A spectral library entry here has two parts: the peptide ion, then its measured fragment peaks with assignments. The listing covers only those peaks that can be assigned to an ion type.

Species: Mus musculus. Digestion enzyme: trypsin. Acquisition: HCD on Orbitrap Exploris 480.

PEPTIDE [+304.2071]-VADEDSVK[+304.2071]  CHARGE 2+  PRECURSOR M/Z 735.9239
	m/z 305.216, intensità 594 intact tag
	m/z 376.289, intensità 365 a1
	m/z 404.285, intensità 785 b1
	m/z 451.323, intensità 999 y1
	m/z 475.324, intensità 233 b2
	m/z 550.392, intensità 267 y2
	m/z 590.350, intensità 747 b3
	m/z 637.424, intensità 716 y3
	m/z 719.395, intensità 204 b4
	m/z 752.453, intensità 227 y4
	m/z 834.422, intensità 720 b5
	m/z 881.495, intensità 313 y5
	m/z 903.446, intensità 111 b6-H2O
	m/z 921.456, intensità 350 b6
	m/z 992.529, intensità 169 a7
	m/z 996.523, intensità 184 y6
	m/z 1002.513, intensità 184 b7-H2O
	m/z 1020.524, intensità 326 b7
	m/z 1067.561, intensità 510 y7
Est. probability: 0.99

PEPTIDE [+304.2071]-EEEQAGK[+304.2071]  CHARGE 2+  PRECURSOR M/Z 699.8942
	m/z 305.217, intensità 499 intact tag
	m/z 406.265, intensità 133 a1
	m/z 434.260, intensità 686 b1
	m/z 451.323, intensità 351 y1
	m/z 508.345, intensità 824 y2
	m/z 563.303, intensità 533 b2
	m/z 579.383, intensità 710 y3
	m/z 664.351, intensità 148 a3
	m/z 692.347, intensità 614 b3
	m/z 707.443, intensità 362 y4
	m/z 792.410, intensità 274 a4
	m/z 820.406, intensità 999 b4
	m/z 836.485, intensità 322 y5
	m/z 863.450, intensità 157 a5
	m/z 891.444, intensità 760 b5
	m/z 948.468, intensità 256 b6
	m/z 965.531, intensità 349 y6
Est. probability: 0.99

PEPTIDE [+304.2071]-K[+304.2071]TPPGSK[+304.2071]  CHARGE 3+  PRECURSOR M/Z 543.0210
	m/z 305.216, intensità 157 intact tag
	m/z 369.263, intensità 149 b1++
	m/z 395.246, intensità 135 y5++
	m/z 419.788, intensità 256 b2++
	m/z 451.322, intensità 122 y1
	m/z 595.378, intensità 220 y3
	m/z 692.431, intensità 481 y4
	m/z 737.523, intensità 168 b1
	m/z 789.485, intensità 999 y5
	m/z 890.534, intensità 203 y6
Est. probability: 0.99

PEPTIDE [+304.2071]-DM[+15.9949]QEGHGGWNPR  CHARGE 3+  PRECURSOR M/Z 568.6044
	m/z 158.093, intensità 106 y1-NH3
	m/z 167.094, intensità 141 int(GH-CO)
	m/z 175.120, intensità 468 y1
	m/z 195.089, intensità 184 int(GH)
	m/z 212.104, intensità 79 int(NP)
	m/z 255.147, intensità 251 y2-NH3
	m/z 272.173, intensità 273 y2
	m/z 305.216, intensità 80 intact tag
	m/z 386.217, intensità 75 y3
	m/z 412.203, intensità 129 y7++
	m/z 420.243, intensità 320 b1
	m/z 629.318, intensità 241 y5
	m/z 631.342, intensità 69 b3-CH4SO
	m/z 686.341, intensità 999 y6
	m/z 760.383, intensità 86 b4-CH4SO
	m/z 817.408, intensità 194 b5-CH4SO
	m/z 823.400, intensità 154 y7
	m/z 880.423, intensità 300 y8
	m/z 991.454, intensità 70 y9-H2O
	m/z 1009.464, intensità 72 y9
Est. probability: 0.99